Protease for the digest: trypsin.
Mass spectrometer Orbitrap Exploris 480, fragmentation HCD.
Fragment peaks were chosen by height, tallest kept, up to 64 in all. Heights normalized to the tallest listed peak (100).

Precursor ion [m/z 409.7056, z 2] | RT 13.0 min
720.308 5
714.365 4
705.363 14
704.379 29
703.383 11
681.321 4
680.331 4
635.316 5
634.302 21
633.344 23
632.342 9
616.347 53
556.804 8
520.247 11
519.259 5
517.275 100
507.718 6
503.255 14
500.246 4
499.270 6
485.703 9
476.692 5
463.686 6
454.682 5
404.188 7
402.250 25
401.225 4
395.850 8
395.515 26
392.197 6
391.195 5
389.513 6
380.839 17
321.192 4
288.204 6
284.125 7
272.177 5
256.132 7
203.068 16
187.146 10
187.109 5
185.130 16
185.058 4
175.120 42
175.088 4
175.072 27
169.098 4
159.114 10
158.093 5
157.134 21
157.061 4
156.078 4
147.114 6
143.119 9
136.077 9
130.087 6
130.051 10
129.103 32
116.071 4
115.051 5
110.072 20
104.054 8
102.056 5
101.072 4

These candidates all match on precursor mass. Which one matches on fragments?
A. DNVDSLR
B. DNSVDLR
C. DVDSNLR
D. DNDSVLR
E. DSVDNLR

E fits best. Count the b and y ions that match: 3 for A, 3 for B, 4 for C, 3 for D and 7 for E.

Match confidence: 99%
Labelled peaks:
517.28	y(4)
616.35	y(5)
175.12	y(1)
175.07	a(2)
402.25	y(3)
203.07	b(2)
703.38	y(6)
284.13	b(3)-H2O
288.20	y(2)
499.27	y(4)-H2O
158.09	y(1)-NH3
500.25	y(4)-NH3
185.06	b(2)-H2O